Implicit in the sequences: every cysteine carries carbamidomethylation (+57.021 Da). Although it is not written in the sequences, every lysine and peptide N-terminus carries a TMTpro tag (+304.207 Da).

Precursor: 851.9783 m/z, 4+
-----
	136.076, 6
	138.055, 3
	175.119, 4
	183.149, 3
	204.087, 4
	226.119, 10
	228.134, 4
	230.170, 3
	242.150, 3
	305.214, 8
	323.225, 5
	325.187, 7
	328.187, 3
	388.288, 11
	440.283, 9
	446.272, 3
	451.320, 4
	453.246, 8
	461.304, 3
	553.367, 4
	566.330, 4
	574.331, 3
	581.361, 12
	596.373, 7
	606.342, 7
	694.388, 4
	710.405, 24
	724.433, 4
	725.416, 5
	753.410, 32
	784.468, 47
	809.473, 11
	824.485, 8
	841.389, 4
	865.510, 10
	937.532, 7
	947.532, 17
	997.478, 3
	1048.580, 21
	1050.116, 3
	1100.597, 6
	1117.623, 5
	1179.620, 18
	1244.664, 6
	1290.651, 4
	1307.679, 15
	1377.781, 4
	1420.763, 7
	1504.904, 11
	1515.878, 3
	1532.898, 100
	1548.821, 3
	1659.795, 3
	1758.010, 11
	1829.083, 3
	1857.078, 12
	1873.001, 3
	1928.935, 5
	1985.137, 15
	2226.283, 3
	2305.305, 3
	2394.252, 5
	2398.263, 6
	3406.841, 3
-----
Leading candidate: YLEVQYKPQVQIQMTYPLQGLTR, probability 99%
Modified residues: only the fixed ones
Calculated monoisotopic mass: 3403.8823 Da
Precursor mass error: +0.5 ppm
Share of listed intensity explained: 75%
Bond coverage: 17 of 22
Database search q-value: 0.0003
Source protein: Cell adhesion molecule 1 (Cadm1, Q6AYP5)
Protein positions: 239-261
Residues whose order the peaks leave open: Y1-L2, P8-Q9, P17-L18, G20-T22
Ion assignments:
* 1532.898 = b(7)
* 784.468 = y(7)
* 710.405 = b(3)
* 1048.580 = y(9)
* 1179.620 = y(10)
* 947.532 = y(8)
* 1985.137 = b(11)
* 1307.679 = y(11)
* 581.361 = b(2)
* 1857.078 = b(10)
* 1504.904 = a(7)
* 1758.010 = b(9)
* 809.473 = b(4)
* 226.119 = PQ internal
* 440.283 = a(1)
* 453.246 = PQVQ internal
* 305.214 = tag ion
* 937.532 = b(5)
* 1420.763 = y(12)
* 325.187 = PQV internal
* 596.373 = YK internal
* 1100.597 = b(6)
* 136.076 = immonium Y
* 724.433 = QYK internal
* 694.388 = PQVQIQ internal
* 1290.651 = y(11)-NH3
* 566.330 = PQVQI internal
* 228.134 = VQ internal
* 553.367 = a(2)
* 175.119 = y(1)
* 574.331 = y(5)
* 1873.001 = y(16)
* 1548.821 = y(13)
* 446.272 = y(4)
* 1515.878 = b(7)-NH3
* 1829.083 = a(10)
* 2305.305 = y(17)
* 242.150 = QI internal
* 2226.283 = b(13)

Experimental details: Sample source (organism): Rattus norvegicus. Conditions of this sample: material: hippocampus; time: young adult (8 weeks old at start); tmt mix: ethanol gavage and water gavage rats; fraction: 19. Proteins were subjected to digestion with trypsin. MS/MS acquired on Q Exactive HF.